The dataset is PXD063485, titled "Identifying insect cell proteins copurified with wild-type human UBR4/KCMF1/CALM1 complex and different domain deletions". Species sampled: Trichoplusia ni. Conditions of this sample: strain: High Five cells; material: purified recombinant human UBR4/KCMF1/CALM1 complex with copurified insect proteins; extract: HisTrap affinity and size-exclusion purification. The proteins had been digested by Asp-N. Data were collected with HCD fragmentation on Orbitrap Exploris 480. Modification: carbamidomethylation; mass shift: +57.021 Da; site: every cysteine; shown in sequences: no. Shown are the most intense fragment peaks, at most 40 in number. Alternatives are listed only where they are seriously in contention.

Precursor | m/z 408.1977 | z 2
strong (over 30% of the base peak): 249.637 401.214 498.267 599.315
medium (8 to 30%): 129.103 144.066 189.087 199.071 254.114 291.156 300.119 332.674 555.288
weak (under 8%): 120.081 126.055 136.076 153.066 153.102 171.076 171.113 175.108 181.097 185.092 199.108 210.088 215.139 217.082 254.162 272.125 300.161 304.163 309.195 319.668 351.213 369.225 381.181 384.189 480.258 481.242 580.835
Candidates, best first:
1) DTTPPRE (prob. 99%)
Theoretical neutral mass: 814.3821 Da | Error: -1.5 ppm | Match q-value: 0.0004 | From protein: Kinesin-like protein KIF20B isoform X1 (LOC113499871, A0A7E5W7P1) | Location: 617-623 | Stretches of unproven order: D1-T2, R6-E7
Peak labels: y2 +RE at 304.16, y3 +P at 401.21, y4 +P at 498.27, y4^2+ at 249.64, y5 +T at 599.32, y5^2+ at 300.16, b2 +DT at 217.08, y3-NH3 at 384.19, y4-H2O at 480.26, y4-NH3 at 481.24, y5-H2O^2+ at 291.16, b2-H2O at 199.07, b3-H2O at 300.12, a2 at 189.09, int(TP-CO) at 171.11, int(TP-H2O) at 181.10, int(TP) at 199.11, int(PR) at 254.16, int(PPR) at 351.21